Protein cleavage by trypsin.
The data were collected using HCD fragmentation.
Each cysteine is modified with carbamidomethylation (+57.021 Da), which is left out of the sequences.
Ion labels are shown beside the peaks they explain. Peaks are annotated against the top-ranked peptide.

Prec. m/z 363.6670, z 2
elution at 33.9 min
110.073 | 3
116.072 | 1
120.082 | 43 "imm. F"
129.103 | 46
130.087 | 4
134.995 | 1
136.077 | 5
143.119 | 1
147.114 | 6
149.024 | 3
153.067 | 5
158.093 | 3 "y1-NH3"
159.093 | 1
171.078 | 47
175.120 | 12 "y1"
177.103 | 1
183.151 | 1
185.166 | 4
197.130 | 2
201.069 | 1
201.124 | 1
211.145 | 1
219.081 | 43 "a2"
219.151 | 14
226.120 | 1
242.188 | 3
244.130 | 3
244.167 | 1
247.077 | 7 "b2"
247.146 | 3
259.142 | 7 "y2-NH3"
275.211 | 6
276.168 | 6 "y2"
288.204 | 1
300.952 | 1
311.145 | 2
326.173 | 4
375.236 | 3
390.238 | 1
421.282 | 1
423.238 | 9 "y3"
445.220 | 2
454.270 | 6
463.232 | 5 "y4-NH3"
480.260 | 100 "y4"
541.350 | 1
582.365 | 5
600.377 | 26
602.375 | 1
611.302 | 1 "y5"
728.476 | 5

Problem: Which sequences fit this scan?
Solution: DMGFTR, 99%

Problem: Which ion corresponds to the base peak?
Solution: It is y4 at m/z 480.260: the last 4 residues (GFTR), charge 1+.

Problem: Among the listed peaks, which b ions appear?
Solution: b2.

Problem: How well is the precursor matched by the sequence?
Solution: Theoretical m/z = 363.6656, thus error = +3.8 ppm.

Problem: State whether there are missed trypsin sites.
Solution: No missed sites.